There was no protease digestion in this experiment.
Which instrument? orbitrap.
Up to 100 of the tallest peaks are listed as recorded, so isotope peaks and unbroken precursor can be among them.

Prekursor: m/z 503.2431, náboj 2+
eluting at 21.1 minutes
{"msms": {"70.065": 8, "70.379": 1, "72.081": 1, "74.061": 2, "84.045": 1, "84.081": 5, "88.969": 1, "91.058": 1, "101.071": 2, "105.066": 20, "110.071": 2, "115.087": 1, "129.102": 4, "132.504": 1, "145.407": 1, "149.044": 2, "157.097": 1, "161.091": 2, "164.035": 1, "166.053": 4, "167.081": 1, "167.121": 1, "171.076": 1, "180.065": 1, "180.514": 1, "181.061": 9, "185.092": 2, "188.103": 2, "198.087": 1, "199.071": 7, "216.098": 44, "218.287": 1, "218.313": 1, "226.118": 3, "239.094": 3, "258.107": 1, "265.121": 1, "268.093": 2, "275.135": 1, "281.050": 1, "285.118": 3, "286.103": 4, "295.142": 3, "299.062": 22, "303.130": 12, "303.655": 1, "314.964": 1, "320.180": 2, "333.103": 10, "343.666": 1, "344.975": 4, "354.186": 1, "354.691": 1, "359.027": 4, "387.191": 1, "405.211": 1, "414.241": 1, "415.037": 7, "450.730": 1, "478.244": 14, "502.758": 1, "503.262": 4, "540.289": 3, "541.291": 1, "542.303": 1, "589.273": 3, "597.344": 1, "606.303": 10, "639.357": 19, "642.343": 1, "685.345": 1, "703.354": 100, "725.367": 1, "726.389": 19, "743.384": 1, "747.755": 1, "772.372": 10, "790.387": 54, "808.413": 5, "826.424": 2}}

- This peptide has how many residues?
  The peptide is 9 residues long.

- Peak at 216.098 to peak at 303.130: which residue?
  The gap is 87.032, which matches serine (S), residue mass 87.032.

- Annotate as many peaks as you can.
  166.05 = y1, 265.12 = y2, 478.24 = y4, 606.30 = y5, 303.66 = y5^2, 703.35 = y6, 790.39 = y7, 216.10 = b2, 303.13 = b3, 542.30 = y5-64, 589.27 = y5-17, 295.14 = y5-17^2, 639.36 = y6-64, 343.67 = y6-17^2, 726.39 = y7-64, 772.37 = y7-18, 198.09 = b2-18, 199.07 = b2-17, 285.12 = b3-18, 286.10 = b3-17, 188.10 = a2, 275.14 = a3, 157.10 = int. SP-28, 167.08 = int. SP-18, 185.09 = int. SP, 226.12 = int. PQ, 70.07 = P immonium, 72.08 = V immonium, 84.05 = Q-17 immonium, 101.07 = Q immonium

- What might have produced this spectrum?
    SQSPQGRVM(ox)	99%